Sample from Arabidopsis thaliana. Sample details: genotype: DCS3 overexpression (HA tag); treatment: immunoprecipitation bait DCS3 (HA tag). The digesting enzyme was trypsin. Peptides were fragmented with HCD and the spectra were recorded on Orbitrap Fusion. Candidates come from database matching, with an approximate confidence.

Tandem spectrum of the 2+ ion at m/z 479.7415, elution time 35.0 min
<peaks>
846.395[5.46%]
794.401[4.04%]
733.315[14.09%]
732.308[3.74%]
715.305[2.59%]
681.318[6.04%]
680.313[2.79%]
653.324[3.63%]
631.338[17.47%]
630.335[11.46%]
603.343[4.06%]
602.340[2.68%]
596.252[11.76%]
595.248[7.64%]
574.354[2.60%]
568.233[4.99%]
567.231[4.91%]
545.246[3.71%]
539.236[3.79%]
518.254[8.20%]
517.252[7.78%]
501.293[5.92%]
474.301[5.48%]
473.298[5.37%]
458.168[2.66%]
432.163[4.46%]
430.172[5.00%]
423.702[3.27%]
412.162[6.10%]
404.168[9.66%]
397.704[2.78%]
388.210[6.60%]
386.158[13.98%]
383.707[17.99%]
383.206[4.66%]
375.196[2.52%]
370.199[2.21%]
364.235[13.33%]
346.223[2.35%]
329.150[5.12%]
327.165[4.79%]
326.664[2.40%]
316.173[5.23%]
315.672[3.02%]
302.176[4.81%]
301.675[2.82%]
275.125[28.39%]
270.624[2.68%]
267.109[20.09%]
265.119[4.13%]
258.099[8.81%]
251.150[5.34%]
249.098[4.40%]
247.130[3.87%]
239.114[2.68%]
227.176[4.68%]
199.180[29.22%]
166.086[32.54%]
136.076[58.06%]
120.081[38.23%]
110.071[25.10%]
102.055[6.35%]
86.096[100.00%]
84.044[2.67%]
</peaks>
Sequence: ILHHEYF, 0.90
Precursor error: -2.5 ppm
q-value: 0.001
Precursor neutral mass: 957.468 Da
Specificity: one end was not made by the enzyme
Residues whose order the peaks leave open: none
Assignments: y1 = 166.086, y2 = 329.150, y4 = 595.248, y5 = 732.308, b2 = 227.176, b3 = 364.235, b4 = 501.293, b4^2 = 251.150, b5 = 630.335, b5^2 = 315.672, b3-18 = 346.223, a2 = 199.180, a4 = 473.298, a5 = 602.340, int. HE-28 = 239.114, int. HH-28 = 247.130, int. HE-18 = 249.098, int. HE = 267.109, int. HH = 275.125, int. HHE-18 = 386.158, int. LHH = 388.210, int. HHE = 404.168, int. HEY-18 = 412.162, int. HEY = 430.172, int. LHHE = 517.252, int. HHEY = 567.231, Imm-E-18 = 84.044, Imm-L/I = 86.096, Imm-E = 102.055, Imm-H = 110.071, Imm-F = 120.081, Imm-Y = 136.076